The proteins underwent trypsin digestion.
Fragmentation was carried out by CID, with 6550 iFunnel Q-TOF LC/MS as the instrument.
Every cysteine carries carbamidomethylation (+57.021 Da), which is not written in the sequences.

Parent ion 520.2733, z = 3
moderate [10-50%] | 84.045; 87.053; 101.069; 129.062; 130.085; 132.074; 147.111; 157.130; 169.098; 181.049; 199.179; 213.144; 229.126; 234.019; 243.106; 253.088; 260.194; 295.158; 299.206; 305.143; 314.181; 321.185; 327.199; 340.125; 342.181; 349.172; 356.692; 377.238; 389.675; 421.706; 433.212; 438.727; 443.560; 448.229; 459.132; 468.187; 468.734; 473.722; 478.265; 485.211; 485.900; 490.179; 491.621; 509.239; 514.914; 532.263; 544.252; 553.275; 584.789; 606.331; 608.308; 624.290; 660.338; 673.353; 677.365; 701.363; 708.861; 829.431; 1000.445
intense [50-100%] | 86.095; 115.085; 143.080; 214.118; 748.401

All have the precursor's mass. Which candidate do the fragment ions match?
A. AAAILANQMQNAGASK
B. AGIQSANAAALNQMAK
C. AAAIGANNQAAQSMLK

C.

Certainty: very strong
Interpreted peaks: 86.095 = immonium L/I | 87.053 = immonium N | 101.069 = immonium Q | 115.085 = a2 | 130.085 = y1-17 | 143.080 = b2 | 147.111 = y1 | 214.118 = b3 | 243.106 = internal NQ | 260.194 = y2 | 295.158 = y5-17^2+ | 299.206 = a4 | 327.199 = b4 | 438.727 = y8^2+ | 478.265 = y4 | 544.252 = y10-17^2+ | 606.331 = y5 | 660.338 = y6-17 | 673.353 = y13^2+ | 677.365 = y6 | 708.861 = y14^2+ | 748.401 = y7